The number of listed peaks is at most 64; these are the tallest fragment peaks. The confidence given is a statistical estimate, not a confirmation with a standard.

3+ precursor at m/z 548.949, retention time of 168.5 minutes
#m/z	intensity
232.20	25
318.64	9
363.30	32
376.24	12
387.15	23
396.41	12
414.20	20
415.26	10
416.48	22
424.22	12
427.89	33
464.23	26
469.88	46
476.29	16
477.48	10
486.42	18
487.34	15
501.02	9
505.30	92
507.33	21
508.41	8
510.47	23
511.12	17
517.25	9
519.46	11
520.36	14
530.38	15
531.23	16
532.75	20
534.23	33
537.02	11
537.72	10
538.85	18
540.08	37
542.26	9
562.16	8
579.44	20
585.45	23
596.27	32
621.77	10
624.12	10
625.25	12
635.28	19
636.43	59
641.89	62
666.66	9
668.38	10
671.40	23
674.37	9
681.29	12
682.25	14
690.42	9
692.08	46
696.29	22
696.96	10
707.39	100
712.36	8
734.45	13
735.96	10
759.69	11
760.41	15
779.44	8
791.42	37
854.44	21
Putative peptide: (tmt)-MVMTVFAC(cam)LMGR (0.99)
PTMs: a TMT 6/10/11-plex tag on the N-terminus and carbamidomethylation on C8
Chemical formula: C68[13C]4H122N17[15N]O17S4
Share of listed intensity explained: 42%
Bond coverage: 7 of 11
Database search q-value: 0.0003
Protein: Plastin-3 (PLS3, P13797)
Species: Homo sapiens
Residues the ladder does not order: M1-V5
Interpreted peaks: 707.39 = y6 or b10 2+ | 505.30 = b7 2+ | 641.89 = b9 2+ | 636.43 = y5 | 469.88 = b6 2+ | 791.42 = b5 | 427.89 = y7 2+ | 363.30 = y3 | 232.20 = y2 | 585.45 = b8 2+ | 854.44 = y7 | 476.29 = y4 | 735.96 = b11 2+ | 674.37 = b4-H2O

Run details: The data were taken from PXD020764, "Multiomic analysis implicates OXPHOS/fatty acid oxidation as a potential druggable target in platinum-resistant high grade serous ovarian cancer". Source species: Homo sapiens. Conditions of this sample: material: cells; health: high grade serous ovarian cancer; extract: acetyl-lysine peptide enrichment (acetylome); multiplexed conditions: cell line pairs (platinum-sensitive and resistant), carboplatin 8 h, 24 h or vehicle, plus bridge channel. The protease used was trypsin. How were the spectra acquired? On Orbitrap Fusion, using CID. The fragment scans are low resolution (about ±0.5 m/z).